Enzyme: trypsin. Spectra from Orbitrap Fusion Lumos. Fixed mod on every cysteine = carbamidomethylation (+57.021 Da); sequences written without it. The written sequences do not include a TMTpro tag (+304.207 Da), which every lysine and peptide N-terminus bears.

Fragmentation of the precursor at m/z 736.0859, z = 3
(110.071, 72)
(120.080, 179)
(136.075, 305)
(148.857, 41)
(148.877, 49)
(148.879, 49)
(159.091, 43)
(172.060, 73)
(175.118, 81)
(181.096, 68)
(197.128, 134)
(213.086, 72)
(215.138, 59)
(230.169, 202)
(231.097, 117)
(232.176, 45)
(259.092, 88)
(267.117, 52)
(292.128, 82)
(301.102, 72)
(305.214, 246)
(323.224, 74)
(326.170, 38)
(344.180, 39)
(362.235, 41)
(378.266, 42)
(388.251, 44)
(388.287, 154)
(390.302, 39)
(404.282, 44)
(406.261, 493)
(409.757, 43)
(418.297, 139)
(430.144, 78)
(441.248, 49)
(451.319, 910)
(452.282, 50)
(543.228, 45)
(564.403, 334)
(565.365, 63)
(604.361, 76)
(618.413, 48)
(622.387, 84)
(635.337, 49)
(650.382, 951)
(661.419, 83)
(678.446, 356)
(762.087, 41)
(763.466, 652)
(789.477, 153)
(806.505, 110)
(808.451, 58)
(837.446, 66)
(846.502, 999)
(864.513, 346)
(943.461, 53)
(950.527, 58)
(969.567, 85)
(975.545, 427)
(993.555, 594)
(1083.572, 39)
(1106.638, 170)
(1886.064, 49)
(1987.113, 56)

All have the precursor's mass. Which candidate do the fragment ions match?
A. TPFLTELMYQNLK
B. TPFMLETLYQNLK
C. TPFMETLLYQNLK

Option: A; peptide: TPFLTELMYQNLK. In terms of matched b and y ions, the counts are 11 for A, 7 for B and 7 for C.

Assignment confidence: 99%
Labelled peaks:
846.502,b5-H2O
650.382,b3
451.319,y1
763.466,b4
993.555,b6
406.261,b1
975.545,b6-H2O
678.446,y3
864.513,b5
564.403,y2
136.075,immonium Y
305.214,intact tag
120.080,immonium F
1106.638,b7
789.477,y4-NH3
197.128,internal LT-H2O
231.097,internal TE
806.505,y4
969.567,y5
622.387,a3
661.419,y3-NH3
292.128,internal YQ
213.086,internal TE-H2O
215.138,internal LT
378.266,a1
1083.572,y6-NH3
344.180,internal LTE
326.170,internal LTE-H2O